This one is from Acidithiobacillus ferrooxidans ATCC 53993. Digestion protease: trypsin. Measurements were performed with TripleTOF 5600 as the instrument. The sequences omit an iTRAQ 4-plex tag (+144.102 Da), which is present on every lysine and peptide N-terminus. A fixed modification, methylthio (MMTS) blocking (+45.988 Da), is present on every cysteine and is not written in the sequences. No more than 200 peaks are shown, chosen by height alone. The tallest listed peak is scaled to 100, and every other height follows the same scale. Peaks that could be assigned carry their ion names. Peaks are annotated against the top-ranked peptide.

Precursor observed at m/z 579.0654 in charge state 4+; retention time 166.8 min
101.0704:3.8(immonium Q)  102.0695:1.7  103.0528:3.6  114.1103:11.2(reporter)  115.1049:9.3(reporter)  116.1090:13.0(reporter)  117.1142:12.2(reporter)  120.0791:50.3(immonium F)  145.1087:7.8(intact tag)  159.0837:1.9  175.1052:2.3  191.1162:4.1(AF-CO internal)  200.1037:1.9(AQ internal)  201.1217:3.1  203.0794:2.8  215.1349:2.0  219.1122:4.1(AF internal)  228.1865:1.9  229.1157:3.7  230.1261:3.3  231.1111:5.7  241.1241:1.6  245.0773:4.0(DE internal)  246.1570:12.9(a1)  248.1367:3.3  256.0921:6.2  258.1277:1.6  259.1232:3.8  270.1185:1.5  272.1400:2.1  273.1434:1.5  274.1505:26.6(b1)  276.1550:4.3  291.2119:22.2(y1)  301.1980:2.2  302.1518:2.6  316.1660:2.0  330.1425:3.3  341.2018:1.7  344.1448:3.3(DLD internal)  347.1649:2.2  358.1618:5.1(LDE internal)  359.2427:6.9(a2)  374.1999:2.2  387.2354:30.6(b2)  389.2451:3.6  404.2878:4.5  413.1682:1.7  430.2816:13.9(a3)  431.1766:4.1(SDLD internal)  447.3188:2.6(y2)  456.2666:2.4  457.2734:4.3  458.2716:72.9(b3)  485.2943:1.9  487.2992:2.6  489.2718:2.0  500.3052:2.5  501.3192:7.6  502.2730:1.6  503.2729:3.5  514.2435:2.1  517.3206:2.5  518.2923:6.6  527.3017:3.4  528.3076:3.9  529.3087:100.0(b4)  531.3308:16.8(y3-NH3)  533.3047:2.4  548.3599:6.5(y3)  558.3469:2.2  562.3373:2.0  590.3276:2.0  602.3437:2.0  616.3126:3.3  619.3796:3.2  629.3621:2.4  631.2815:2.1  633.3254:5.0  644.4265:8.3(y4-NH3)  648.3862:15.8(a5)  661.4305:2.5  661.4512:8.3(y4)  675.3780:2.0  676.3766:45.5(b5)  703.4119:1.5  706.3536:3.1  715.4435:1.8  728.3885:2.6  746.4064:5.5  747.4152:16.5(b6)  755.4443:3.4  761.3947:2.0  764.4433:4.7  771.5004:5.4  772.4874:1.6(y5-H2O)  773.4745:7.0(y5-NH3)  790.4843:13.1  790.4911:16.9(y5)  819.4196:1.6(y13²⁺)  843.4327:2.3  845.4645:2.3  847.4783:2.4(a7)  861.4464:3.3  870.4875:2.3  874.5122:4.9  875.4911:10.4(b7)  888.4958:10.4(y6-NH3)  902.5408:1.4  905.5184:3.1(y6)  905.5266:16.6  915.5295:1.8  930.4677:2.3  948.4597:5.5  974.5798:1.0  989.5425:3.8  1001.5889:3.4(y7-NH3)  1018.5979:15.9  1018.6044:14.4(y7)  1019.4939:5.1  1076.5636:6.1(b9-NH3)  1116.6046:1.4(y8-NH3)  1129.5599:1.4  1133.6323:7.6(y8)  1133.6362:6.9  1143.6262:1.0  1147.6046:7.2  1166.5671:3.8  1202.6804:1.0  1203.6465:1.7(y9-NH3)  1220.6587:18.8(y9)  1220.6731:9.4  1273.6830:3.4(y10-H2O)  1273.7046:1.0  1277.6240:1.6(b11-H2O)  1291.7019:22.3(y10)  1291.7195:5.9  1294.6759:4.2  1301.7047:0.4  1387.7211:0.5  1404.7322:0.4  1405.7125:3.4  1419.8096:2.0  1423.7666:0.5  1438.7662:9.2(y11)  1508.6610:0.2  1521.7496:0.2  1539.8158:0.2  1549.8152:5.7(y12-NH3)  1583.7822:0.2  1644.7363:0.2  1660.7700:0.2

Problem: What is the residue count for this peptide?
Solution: Residues: 18.

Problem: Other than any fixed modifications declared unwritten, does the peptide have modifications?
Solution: None to report.

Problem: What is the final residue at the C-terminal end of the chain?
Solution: K, that is, lysine.

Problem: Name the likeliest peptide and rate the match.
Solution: ELAAFAQFASDLDEITRK, confident

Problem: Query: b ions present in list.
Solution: b1, b2, b3, b4, b5, b6 and b7.

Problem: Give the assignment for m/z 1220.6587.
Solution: The m/z 1220.6587 peak is y9, meaning the last 9 residues (SDLDEITRK), charge 1+.

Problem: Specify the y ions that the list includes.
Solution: y1, y2, y3, y4, y5, y6, y7, y8, y9, y10, y11 and y13.

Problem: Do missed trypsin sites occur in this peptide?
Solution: Total missed: 1 (after R17).